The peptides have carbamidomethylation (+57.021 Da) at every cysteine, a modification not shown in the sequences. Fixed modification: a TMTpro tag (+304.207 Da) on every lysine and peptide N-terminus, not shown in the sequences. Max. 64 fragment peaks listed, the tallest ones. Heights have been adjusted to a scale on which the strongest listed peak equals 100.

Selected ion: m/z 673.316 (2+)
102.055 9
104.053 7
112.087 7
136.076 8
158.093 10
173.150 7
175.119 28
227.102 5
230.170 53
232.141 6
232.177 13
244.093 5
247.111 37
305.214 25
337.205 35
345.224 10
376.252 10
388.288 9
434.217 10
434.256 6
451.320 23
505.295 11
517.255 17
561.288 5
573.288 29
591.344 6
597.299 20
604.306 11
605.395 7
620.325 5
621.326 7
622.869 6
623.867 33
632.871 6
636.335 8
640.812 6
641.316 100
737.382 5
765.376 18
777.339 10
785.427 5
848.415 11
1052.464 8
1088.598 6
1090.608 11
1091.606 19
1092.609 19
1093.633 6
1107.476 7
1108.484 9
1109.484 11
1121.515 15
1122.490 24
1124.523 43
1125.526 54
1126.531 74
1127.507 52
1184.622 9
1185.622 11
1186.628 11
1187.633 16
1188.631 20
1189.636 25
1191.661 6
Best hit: AEMEM[Oxidation]MAGR
Certainty: more likely than not, 80%
Could also be: AEMEMM[Oxidation]AGR (less likely, 10%)
The peaks do not settle the modification site.
Precursor neutral mass: 1344.617 Da
Matched peaks for the leading candidate: 102.055 E immonium | 104.053 M immonium | 112.087 R-NH3 immonium | 158.093 y1-NH3+ | 175.119 y1+ | 232.141 y2+ | 305.214 cleaved tag | 376.252 b1+ | 434.217 y4+ | 505.295 b2+ | 517.255 y5-CH4SO+ | 636.335 b3+ | 641.316 precursor-CH4SO++ | 737.382 a4+ | 765.376 b4+ | 777.339 y7-CH4SO+ | 848.415 b5-CH4SO+

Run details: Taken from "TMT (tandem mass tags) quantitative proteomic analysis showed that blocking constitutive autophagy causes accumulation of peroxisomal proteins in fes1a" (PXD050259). Sample origin: Arabidopsis thaliana. Sample conditions: material: seedlings; medium: MS solid medium. Cleavage enzyme: trypsin. Mass spectrometer Q Exactive HF, fragmentation HCD.